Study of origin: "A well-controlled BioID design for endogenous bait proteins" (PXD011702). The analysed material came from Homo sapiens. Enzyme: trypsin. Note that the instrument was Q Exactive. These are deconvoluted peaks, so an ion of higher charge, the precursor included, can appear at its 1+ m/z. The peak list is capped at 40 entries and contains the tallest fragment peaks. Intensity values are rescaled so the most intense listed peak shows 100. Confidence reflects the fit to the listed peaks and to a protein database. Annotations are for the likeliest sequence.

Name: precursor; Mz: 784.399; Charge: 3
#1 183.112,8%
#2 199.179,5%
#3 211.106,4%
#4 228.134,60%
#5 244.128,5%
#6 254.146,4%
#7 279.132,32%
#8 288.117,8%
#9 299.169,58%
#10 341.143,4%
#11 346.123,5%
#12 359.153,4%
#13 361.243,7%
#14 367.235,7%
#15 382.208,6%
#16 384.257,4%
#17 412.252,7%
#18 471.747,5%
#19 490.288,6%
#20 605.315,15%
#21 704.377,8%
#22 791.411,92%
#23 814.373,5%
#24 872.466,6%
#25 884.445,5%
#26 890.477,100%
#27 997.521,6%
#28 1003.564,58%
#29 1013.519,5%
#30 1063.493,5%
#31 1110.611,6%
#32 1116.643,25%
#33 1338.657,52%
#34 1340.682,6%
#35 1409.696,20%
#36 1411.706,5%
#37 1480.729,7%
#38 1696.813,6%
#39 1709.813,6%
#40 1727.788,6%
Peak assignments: y(3)+ (361.243), y(4)+ (490.288), y(5)+ (605.315), y(6)+ (704.377), y(7)+ (791.411), y(8)+ (890.477), y(9)+ (1003.564), y(10)+ (1116.643), y(11)+ (1338.657), y(12)+ (1409.696), y(13)+ (1480.729), y(15)+ (1696.813), b(2)+ (228.134), b(3)+ (299.169), b(4)+ (412.252), b(11)+ (1013.519), y(8)-H2O+ (872.466), b(2)-NH3+ (211.106), a(4)+ (384.257), internal TAA (244.128), internal ASE (288.117), internal DET (346.123), internal AASE (359.153)
Call: INALTAASEAAC[Cysteinyl]LIVSVDETIK [strong, 90%]
Mods: cysteinylation on C12
Chemical formula: C99H171N25O36S2
Monoisotopic mass: 2350.1760 Da
Bond coverage: 15 of 21
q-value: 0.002
From protein: T-complex protein 1 subunit eta (CCT7, Q99832)
Residues: 500-521
Taxon: Homo sapiens
Precursor neutral mass: 2350.175 Da